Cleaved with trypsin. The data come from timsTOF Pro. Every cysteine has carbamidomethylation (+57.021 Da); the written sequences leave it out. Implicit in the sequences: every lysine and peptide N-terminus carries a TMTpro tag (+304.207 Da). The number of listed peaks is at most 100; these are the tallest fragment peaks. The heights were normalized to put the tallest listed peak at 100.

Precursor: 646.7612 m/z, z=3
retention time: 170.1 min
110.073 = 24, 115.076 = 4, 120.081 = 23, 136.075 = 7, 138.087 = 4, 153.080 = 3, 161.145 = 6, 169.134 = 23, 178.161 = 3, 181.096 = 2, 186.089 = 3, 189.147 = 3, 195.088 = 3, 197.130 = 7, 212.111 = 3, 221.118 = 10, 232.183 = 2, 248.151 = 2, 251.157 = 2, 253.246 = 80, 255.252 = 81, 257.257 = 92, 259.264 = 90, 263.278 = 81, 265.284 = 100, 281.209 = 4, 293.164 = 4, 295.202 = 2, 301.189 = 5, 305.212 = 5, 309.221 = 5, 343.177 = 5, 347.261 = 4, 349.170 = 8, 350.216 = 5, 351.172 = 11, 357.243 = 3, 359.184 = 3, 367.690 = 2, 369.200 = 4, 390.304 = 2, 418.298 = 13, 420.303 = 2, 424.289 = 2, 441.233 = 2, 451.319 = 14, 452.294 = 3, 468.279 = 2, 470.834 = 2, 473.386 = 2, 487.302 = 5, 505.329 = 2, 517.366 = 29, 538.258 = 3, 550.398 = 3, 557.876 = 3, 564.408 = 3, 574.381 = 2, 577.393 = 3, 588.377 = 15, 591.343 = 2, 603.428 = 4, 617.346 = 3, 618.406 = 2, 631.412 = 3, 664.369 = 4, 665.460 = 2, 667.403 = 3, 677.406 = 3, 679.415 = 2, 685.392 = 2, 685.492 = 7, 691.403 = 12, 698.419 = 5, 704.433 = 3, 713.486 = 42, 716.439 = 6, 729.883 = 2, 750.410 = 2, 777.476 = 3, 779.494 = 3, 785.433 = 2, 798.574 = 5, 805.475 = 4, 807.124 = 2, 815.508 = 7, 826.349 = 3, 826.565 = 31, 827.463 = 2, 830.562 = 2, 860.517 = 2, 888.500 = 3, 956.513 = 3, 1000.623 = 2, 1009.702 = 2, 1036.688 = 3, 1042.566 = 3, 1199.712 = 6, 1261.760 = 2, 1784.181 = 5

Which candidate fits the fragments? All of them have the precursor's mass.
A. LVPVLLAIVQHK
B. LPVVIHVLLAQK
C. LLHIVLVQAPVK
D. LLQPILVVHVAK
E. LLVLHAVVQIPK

Candidate A, LVPVLLAIVQHK. Count the b and y ions that match: 8 for A, 4 for B, 3 for C, 2 for D and 2 for E.

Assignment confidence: 0.99
Fragment annotation: 451.32 -> y1, 588.38 -> y2, 716.44 -> y3, 815.51 -> y4, 418.30 -> b1, 517.37 -> b2, 713.49 -> b4, 826.57 -> b5, 390.30 -> a1, 685.49 -> a4, 798.57 -> a5, 110.07 -> Imm-H, 305.21 -> whole tag